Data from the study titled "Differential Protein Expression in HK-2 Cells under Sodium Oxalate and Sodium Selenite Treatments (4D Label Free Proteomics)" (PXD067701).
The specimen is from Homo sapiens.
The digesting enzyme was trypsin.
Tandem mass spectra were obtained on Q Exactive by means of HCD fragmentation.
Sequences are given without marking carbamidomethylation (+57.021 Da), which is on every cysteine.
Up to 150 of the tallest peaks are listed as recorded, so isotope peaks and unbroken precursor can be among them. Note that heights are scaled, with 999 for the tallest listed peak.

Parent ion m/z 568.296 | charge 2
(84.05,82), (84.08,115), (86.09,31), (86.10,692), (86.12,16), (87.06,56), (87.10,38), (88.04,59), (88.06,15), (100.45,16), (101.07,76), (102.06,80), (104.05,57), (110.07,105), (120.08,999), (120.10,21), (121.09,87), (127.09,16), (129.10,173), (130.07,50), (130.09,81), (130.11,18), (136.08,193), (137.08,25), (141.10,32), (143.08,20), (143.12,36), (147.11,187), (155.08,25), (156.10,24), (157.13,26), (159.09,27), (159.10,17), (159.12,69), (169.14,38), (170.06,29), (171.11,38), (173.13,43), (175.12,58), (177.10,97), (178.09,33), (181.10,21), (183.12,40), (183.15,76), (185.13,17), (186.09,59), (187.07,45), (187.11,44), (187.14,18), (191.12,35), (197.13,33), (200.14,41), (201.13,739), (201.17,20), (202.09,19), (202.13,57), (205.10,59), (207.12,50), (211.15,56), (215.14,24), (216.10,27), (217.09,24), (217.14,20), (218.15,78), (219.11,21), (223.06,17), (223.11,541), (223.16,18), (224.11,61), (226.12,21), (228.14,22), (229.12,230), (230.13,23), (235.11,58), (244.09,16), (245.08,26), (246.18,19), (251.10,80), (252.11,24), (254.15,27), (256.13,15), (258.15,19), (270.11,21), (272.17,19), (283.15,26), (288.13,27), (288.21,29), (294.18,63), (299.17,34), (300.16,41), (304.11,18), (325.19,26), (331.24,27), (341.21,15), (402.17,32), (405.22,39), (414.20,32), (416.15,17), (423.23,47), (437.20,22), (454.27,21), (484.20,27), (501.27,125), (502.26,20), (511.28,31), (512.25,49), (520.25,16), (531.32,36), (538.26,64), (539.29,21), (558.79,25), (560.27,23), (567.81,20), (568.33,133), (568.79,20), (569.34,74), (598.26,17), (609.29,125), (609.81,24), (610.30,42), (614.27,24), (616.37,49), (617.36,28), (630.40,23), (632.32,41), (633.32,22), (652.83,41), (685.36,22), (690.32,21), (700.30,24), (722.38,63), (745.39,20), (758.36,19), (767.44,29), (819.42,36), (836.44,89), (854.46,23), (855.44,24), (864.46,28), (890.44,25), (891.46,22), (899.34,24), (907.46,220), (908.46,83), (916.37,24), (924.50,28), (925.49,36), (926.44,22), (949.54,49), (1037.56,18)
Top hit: DIANLADEFK
Conf.: confident
PTMs: none
Elemental formula: C50H78N12O18
Theoretical neutral mass: 1134.5557 Da
Intensity explained: 53%
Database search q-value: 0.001
Peak labels: 147.11 -> y1; 294.18 -> y2; 423.23 -> y3; 538.26 -> y4; 609.29 -> y5; 722.38 -> y6; 836.44 -> y7; 907.46 -> y8; 229.12 -> b2; 300.16 -> b3; 414.20 -> b4; 129.10 -> y1-18; 130.09 -> y1-17; 405.22 -> y3-18; 520.25 -> y4-18; 890.44 -> y8-17; 502.26 -> y9-17^2; 88.04 -> a1; 201.13 -> a2; 157.13 -> internal-IA-28; 185.13 -> internal-IA; 186.09 -> internal-AN; 187.07 -> internal-AD; 200.14 -> internal-NL-28; 217.09 -> internal-DE-28; 228.14 -> internal-NL; 245.08 -> internal-DE; 84.05 -> imm(E-18); 84.08 -> imm(K-17); 86.10 -> imm(L/I); 87.06 -> imm(N); 102.06 -> imm(E); 120.08 -> imm(F); 87.10 -> imm(L/I) M+1; 121.09 -> imm(F) M+1; 130.11 -> y1-18 M+1; 202.13 -> a2 M+1; 230.13 -> b2 M+1; 610.30 -> y5 M+1; 908.46 -> y8 M+1